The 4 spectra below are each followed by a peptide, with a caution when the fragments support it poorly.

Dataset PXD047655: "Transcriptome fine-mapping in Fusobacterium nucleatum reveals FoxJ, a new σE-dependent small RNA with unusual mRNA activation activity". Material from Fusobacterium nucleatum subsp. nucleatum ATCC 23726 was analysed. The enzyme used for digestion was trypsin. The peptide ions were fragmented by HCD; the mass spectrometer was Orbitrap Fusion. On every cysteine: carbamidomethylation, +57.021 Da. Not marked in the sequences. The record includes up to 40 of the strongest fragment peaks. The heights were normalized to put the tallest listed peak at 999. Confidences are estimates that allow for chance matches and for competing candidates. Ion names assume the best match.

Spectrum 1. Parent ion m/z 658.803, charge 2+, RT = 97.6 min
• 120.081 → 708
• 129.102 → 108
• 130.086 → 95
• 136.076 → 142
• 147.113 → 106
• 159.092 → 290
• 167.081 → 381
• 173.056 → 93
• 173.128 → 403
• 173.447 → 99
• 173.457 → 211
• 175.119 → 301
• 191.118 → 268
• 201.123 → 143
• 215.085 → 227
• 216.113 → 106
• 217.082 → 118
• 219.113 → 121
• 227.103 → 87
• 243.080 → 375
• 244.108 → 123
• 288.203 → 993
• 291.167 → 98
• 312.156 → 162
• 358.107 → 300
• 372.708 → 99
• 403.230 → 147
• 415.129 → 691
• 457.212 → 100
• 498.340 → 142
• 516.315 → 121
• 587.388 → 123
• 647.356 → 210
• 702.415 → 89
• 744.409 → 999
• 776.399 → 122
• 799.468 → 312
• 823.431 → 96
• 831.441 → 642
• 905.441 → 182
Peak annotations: int DG 173.06, y1 175.12, a2 215.09, b2 243.08, y2 288.20, b3 358.11, y6 2+ 372.71, y3 403.23, b4 415.13, int PMLD 457.21, y4 516.32, y5 647.36, y6 744.41, y7 831.44
Interpretation: (pyro)-QMDGASPMLDLR
Probability: 50%
Competing matches: (pyro)-QMDGASPMIDLR (confidence 50%)

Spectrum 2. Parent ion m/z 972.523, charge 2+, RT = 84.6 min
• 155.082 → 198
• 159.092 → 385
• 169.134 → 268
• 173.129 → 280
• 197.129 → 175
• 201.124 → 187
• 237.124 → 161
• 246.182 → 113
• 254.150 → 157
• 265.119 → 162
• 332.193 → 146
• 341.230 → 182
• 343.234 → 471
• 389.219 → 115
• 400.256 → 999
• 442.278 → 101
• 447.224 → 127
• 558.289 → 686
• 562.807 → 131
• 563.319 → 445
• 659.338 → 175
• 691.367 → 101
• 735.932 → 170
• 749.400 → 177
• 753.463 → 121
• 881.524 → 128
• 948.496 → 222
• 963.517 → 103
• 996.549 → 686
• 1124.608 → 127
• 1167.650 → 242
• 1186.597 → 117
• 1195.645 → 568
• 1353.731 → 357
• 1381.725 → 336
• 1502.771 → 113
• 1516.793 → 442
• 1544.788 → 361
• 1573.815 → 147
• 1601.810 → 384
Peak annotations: int GP 155.08, imm(W) 159.09, int PV-CO 169.13, int PV 197.13, y2 246.18, int GPV 254.15, b3 341.23, y3 343.23, y4 400.26, b4 442.28, b11 2+ 562.81, y5 563.32, b13 2+ 691.37, y6 749.40, b7 753.46, b8 881.52, y9 948.50, parent-H2O 2+ 963.52, b9 996.55, b11 1124.61, a12 1167.65, b12 1195.65, a13 1353.73, b13 1381.73, y14 1502.77, a14 1516.79, b14 1544.79, a15 1573.82, b15 1601.81
Interpretation: ALRTPTIQDAGAWYGPVK
Probability: 99%
Competing matches: nothing close
Order not fixed by the main ion series: A1-R3, P5-I7, A10-G11, V17-K18

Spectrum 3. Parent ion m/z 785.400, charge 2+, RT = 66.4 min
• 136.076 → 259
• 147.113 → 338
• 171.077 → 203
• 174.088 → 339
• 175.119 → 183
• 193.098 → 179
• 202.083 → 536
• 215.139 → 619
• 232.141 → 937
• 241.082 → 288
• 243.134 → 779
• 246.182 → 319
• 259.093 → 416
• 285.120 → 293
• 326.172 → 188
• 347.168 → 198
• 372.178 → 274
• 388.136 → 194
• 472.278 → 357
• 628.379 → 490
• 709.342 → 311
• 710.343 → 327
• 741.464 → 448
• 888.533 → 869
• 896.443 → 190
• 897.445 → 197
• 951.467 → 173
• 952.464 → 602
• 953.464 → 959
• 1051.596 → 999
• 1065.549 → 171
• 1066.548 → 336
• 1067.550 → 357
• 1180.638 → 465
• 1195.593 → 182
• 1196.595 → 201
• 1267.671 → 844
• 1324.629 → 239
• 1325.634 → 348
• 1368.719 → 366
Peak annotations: imm(Y) 136.08, y1 147.11, a2 174.09, b2 202.08, y2 246.18, b3-H2O 285.12, int PEV 326.17, y4 472.28, y5 628.38, y6 741.46, y7 888.53, y8 1051.60, y9 1180.64, y10 1267.67, b11 1324.63, b11 isotope 1325.63, y11 1368.72
Interpretation: NSTSEYFIRPEVK
Probability: 50%
Competing matches: NSTSEYFLRPEVK (confidence 50%)

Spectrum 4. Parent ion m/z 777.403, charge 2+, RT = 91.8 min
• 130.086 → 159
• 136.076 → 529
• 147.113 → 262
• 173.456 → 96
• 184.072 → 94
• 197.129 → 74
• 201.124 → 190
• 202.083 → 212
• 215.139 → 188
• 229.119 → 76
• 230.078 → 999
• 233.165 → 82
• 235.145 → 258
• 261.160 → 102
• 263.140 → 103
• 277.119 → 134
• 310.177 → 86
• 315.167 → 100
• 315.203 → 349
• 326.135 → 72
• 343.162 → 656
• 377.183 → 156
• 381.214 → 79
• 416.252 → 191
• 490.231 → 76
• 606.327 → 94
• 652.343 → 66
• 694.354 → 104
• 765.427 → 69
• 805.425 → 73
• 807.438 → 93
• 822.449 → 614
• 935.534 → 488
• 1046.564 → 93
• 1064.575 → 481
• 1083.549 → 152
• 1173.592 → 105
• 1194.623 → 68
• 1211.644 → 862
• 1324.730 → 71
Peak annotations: y1-NH3 130.09, imm(Y) 136.08, y1 147.11, int DI-CO 201.12, a2 202.08, int DI 229.12, b2 230.08, int IF-CO 233.17, int IF 261.16, int FE 277.12, y2 310.18, a3 315.17, b3-NH3 326.14, b3 343.16, y3 381.21, b4 490.23, y10 2+ 606.33, y5 652.34, y6 765.43, y7-NH3 805.43, y7 822.45, y8 935.53, y9-H2O 1046.56, y9 1064.58, b10 1173.59, y10-NH3 1194.62, y10 1211.64, y11 1324.73
Interpretation: NDIFEIGLRDAYK
Probability: 99%
Competing matches: nothing close
Order not fixed by the main ion series: N1-D2, R9-D10